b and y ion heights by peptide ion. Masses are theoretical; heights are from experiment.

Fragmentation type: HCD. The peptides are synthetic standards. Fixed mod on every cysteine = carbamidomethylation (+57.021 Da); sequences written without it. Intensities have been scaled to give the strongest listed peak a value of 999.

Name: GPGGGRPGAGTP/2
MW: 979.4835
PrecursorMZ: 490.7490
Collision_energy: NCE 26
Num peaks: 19
116.071 799 y1
155.081 170 b2
212.103 80 b3
217.118 80 y2
269.124 40 b4
354.183 60 b9++
382.694 40 b10++
402.198 20 y5
433.217 669 b11++
462.238 140 y11++
482.247 370 b6
499.251 60 y6
636.321 30 b8
707.358 90 b9
712.374 60 y8
764.380 140 b10
769.395 90 y9
826.417 480 y10
865.427 999 b11

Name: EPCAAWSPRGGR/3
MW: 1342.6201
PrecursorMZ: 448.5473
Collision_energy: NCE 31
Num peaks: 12
175.119 60 y1
227.103 20 b2
271.662 90 y5++
289.162 20 y3
315.178 350 y6++
408.217 559 y7++
443.736 999 y8++
479.254 879 y9++
542.316 20 y5
559.270 809 y10++
607.796 30 y11++
629.348 30 y6

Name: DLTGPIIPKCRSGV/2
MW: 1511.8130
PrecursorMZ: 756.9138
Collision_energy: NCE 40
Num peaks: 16
229.118 150 b2
330.166 30 b3
387.187 20 b4
402.213 70 y7++
418.241 40 y4
458.755 20 y8++
484.240 30 b5
578.271 70 y5
597.324 10 b6
706.366 50 y6
803.419 999 y7
916.503 170 y8
1029.587 60 y9
1126.640 100 y10
1183.662 90 y11
1284.709 30 y12

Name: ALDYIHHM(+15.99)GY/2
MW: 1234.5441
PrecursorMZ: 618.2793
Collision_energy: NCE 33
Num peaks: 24
182.081 170 y1
185.128 689 b2
239.103 120 y2
300.155 999 b3
330.632 20 y5++
386.138 180 y3
387.174 50 y6++
425.714 70 b7++
463.219 230 b4
468.705 180 y7++
499.232 60 b8++
523.197 859 y4
526.219 260 y8++
527.742 70 b9++
576.303 40 b5
582.761 220 y9++
660.256 849 y5
713.362 120 b6
773.340 340 y6
850.421 130 b7
936.403 290 y7
1051.430 709 y8
1054.477 20 b9
1164.514 20 y9

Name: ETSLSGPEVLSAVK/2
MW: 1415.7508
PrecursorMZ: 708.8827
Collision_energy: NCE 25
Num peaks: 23
147.113 70 y1
231.098 100 b2
246.181 40 y2
317.218 40 y3
318.130 150 b3
404.250 120 y4
421.753 50 y8++
431.214 60 b4
450.263 30 y9++
493.779 60 y10++
517.334 110 y5
518.246 70 b5
550.322 40 y11++
575.267 20 b6
593.838 50 y12++
616.403 40 y6
644.361 20 y13++
745.445 10 y7
842.498 370 y8
899.520 809 y9
986.552 999 y10
1099.636 110 y11
1186.668 190 y12

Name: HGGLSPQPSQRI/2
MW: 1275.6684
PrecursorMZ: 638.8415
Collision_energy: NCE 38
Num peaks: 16
195.088 789 b2
252.109 360 b3
288.203 20 y2
365.193 240 b4
416.262 40 y3
452.225 290 b5
503.294 20 y4
573.294 80 b11++
600.346 330 y5
677.337 120 b7
728.405 40 y6
825.458 759 y7
912.490 500 y8
1025.574 130 y9
1082.595 420 y10
1139.617 999 y11

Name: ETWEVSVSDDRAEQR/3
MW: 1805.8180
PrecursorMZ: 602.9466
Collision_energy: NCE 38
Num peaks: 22
175.119 310 y1
231.098 60 b2
303.178 539 y2
330.183 470 y5++
387.696 699 y6++
417.177 30 b3
432.220 30 y3
445.210 50 y7++
488.726 170 y8++
503.257 120 y4
538.260 190 y9++
546.219 20 b4
581.776 999 y10++
631.310 979 y11++
659.358 50 y5
695.831 689 y12++
774.385 40 y6
788.871 330 y13++
839.395 30 y14++
889.412 10 y7
976.444 10 y8
1075.513 10 y9

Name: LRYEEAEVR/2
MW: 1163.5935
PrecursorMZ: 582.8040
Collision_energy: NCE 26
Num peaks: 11
175.119 140 y1
270.192 40 b2
274.187 919 y2
474.267 100 y4
562.298 90 b4
603.310 90 y5
691.341 110 b5
762.378 30 b6
891.421 999 b7
895.416 230 y7
990.489 120 b8

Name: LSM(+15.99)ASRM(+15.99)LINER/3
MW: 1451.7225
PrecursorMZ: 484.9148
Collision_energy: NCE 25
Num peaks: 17
175.119 30 y1
201.123 120 b2
348.159 20 b3
405.186 30 b7++
418.204 120 y3
419.196 10 b4
461.728 30 b8++
474.258 20 y7++
517.774 120 y8++
518.270 60 b9++
531.289 50 y4
553.293 380 y9++
626.810 619 y10++
644.373 10 y5
662.329 30 b6
670.326 999 y11++
809.364 10 b7

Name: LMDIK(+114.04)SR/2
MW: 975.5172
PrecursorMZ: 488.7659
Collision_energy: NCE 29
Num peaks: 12
175.119 40 y1
245.132 80 b2
262.151 70 y2
309.190 10 y4++
360.159 110 b3
366.704 10 y5++
432.224 50 y6++
504.289 190 y3
617.373 180 y4
715.381 30 b5
732.400 999 y5
863.440 270 y6